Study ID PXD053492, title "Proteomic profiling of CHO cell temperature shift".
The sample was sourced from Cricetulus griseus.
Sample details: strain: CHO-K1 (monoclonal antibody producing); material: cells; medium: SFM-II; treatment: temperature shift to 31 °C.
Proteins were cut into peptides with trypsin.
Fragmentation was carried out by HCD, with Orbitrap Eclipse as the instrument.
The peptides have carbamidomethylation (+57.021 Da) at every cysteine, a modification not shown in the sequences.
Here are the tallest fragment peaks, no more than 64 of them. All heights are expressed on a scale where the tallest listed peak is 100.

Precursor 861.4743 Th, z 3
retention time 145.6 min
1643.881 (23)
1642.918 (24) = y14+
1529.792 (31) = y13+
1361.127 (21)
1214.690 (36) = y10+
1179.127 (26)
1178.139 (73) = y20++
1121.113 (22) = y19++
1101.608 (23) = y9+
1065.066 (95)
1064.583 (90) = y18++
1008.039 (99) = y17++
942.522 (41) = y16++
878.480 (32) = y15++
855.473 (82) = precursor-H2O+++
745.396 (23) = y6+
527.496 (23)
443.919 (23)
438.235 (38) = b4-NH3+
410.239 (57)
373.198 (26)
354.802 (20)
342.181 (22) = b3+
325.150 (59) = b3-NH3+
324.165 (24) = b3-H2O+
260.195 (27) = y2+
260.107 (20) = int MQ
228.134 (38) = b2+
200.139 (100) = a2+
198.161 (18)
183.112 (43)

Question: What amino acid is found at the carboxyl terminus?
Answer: Lysine, i.e. K.

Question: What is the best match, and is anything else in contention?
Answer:
#1 QVNILMQLLDEALKEVDQIELK (confidence 0.99)

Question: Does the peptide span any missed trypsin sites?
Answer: 1 in total, after K14.

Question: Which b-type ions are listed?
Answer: b2 and b3.